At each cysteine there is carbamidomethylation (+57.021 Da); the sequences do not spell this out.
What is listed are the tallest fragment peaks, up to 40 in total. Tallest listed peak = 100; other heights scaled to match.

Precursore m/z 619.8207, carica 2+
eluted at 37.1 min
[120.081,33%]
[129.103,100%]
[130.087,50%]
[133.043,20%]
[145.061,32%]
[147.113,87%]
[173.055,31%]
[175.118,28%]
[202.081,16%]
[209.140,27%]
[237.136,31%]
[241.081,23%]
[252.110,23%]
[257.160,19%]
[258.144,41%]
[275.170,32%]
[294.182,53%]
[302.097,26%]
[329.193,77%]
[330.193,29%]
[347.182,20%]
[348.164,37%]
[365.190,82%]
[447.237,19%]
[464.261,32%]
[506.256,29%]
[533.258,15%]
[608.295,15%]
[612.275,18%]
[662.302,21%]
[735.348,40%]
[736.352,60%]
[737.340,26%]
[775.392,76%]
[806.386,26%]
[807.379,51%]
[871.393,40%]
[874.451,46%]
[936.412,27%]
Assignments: 129.103: y1-H2O | 147.113: y1 | 365.190: b3 | 775.392: y6 | 130.087: y1-NH3 | 874.451: y7 | 258.144: y2-NH3 | 348.164: b3-NH3 | 275.170: y2 | 464.261: b4 | 237.136: HV internal | 506.256: y8++ | 209.140: HV-CO internal | 252.110: NH internal | 662.302: y5 | 347.182: b3-H2O | 257.160: y2-H2O | 447.237: b4-NH3 | 533.258: y4
Rank 1: LNHVLEEEQK - high
Monoisotopic mass: 1237.6303 Da | Precursor error: -2.8 ppm | Explained intensity: 54% | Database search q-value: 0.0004 | From protein: Ubiquinone biosynthesis protein COQ9, mitochondrial (Coq9, Q68FT1) | Protein's organism: Rattus norvegicus | Neutral mass: 1237.627 Da

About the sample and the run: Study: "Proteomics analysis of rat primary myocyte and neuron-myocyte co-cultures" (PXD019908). The sample comes from Rattus norvegicus. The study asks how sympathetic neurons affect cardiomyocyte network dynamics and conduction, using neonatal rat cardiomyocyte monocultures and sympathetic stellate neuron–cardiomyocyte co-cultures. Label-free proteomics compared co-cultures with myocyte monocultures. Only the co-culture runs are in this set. Conditions of this sample: material: neonatal cardiomyocyte and sympathetic neuron co-culture cells; treatment: co-culture with sympathetic stellate neurons. Enzymatic digestion was performed using trypsin. For these measurements the instrument was Q Exactive.